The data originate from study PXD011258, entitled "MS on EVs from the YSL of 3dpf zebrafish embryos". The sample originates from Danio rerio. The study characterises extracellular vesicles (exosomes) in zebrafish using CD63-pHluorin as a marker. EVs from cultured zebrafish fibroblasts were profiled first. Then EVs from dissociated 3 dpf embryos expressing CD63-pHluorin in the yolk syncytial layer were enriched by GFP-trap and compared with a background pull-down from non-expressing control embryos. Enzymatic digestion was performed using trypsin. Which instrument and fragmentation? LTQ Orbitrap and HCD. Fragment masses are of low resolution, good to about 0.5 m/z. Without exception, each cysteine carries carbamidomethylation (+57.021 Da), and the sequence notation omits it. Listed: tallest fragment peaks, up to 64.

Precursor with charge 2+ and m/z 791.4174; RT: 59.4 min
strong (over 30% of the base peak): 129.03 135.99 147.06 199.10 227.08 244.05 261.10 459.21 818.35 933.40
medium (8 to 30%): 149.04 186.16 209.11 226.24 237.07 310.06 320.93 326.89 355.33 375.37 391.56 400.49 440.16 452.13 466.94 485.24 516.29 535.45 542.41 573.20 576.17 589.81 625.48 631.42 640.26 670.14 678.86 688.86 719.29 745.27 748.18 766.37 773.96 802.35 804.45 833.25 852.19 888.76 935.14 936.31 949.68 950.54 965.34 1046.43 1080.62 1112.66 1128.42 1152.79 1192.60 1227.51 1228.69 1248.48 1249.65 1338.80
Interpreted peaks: 129.03 (y1-H2O+), 135.99 (imm. Y), 147.06 (y1+), 199.10 (a2+), 209.11 (b2-H2O+), 227.08 (b2+), 244.05 (y2-NH3+), 261.10 (y2+), 355.33 (b3+), 452.13 (b4-H2O+), 485.24 (y4-H2O+), 631.42 (y5+), 802.35 (y7+), 933.40 (b8-H2O+), 1112.66 (y9+), 1227.51 (y10+)
Rank 1: LLQDYFNGKELNK
Assignment confidence: 0.99
Alternative assignments: -
Mods: none
Intensity explained: 42%
Protein: Heat shock cognate 71 kDa protein (hspa8, Q90473)
Location: 349-361
Organism: Danio rerio
Neutral mass: 1580.820 Da
Order not fixed by the main ion series: Y5-F6, N7-G8, K9-L11